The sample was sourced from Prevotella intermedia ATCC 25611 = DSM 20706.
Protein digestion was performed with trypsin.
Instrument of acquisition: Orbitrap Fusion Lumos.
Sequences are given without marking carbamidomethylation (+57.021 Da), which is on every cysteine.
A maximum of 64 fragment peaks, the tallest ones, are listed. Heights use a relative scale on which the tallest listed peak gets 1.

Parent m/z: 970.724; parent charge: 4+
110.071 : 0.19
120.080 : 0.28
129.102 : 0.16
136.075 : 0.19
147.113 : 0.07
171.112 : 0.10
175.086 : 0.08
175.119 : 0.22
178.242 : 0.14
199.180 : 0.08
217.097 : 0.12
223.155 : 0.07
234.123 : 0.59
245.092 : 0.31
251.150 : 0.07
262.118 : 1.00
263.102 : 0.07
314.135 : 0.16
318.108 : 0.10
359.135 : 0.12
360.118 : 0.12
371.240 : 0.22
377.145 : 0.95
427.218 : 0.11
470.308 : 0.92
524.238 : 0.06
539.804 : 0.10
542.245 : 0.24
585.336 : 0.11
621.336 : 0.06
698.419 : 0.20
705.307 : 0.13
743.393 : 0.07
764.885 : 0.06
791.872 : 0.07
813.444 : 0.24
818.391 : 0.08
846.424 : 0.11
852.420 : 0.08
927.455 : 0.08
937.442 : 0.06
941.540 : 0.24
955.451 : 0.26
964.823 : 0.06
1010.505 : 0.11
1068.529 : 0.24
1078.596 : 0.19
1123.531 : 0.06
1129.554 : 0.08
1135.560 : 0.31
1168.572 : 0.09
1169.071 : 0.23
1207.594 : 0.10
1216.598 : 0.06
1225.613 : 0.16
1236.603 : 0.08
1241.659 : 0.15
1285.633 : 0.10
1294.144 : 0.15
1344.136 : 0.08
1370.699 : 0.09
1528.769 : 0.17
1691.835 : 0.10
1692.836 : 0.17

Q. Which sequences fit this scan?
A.
#1 NFDVPTDLDYLHITTN[Deamidated]NTIYGTEYHKDLDVPVR (good)
#2 NFDVPTDLDYLHITTNN[Deamidated]TIYGTEYHKDLDVPVR (speculative)
The fragments leave the site open.

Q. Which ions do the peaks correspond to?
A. 110.071 imm. H; 120.080 imm. F; 136.075 imm. Y; 175.119 y1; 223.155 internal-LH-CO; 234.123 a2; 245.092 b2-NH3; 251.150 internal-LH; 262.118 b2; 263.102 internal-FD; 314.135 internal-PTD; 359.135 b3-H2O; 360.118 b3-NH3; 371.240 y3; 377.145 b3; 427.218 internal-PTDL; 470.308 y4; 539.804 y9++; 542.245 internal-PTDLD; 585.336 y5; 621.336 y10++; 698.419 y6; 705.307 internal-PTDLDY; 764.885 y13++; 813.444 y7; 846.424 y14++; 941.540 y8; 1010.505 y17++; 1078.596 y9; 1135.560 y29+++; 1168.572 y30+++; 1169.071 y20++; 1216.598 y21-H2O++; 1225.613 y21++; 1241.659 y10; 1285.633 y22-NH3++; 1294.144 y22++; 1370.699 y11; 1528.769 y13; 1691.835 y14; 1692.836 y14 M+1

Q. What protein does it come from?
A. Phosphoserine aminotransferase (serC, A0A2D3L5L3), residues 130 to 162.

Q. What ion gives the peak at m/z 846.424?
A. The annotation at m/z 846.424 is y14++, which stands for the last 14 residues (YGTEYHKDLDVPVR), charge 2+.

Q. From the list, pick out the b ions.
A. b2 and b3.

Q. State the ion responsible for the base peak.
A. The peak at m/z 262.118 comes from b2, that is, the first 2 residues (NF), charge 1+.